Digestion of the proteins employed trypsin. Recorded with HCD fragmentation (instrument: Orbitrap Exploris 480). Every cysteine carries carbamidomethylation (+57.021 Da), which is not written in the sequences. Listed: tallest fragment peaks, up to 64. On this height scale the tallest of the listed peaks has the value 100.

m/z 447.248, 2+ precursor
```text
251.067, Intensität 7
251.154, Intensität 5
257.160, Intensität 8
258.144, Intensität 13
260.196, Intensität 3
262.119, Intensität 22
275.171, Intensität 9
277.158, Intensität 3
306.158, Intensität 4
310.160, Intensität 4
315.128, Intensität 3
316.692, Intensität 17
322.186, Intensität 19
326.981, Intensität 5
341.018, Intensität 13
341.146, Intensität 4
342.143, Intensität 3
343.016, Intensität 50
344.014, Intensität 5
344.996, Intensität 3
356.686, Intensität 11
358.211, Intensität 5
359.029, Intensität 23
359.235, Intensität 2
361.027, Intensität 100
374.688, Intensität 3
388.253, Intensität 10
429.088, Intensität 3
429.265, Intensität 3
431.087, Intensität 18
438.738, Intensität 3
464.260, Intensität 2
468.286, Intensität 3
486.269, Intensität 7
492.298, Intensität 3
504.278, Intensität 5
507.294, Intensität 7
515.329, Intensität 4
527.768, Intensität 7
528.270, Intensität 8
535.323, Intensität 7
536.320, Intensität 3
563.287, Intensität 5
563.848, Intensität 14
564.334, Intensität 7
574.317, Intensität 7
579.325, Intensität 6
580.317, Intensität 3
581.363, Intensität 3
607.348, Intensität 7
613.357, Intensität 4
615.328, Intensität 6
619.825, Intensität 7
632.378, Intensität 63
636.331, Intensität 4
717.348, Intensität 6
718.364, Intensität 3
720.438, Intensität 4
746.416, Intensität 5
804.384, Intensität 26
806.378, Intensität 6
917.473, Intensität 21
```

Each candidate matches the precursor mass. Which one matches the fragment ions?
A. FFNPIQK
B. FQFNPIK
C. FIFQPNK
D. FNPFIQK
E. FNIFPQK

FNPFIQK, listed as D. In terms of matched b and y ions, the counts are 3 for A, 2 for B, 3 for C, 7 for D and 5 for E.

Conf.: 99%
Labelled peaks: {"257.160": "y2-H2O", "258.144": "y2-NH3", "262.119": "b2", "275.171": "y2", "316.692": "y5^2", "342.143": "b3-NH3", "358.211": "internal PFI", "388.253": "y3", "438.738": "precursor-NH3^2", "486.269": "internal PFIQ", "535.323": "y4", "632.378": "y5", "746.416": "y6"}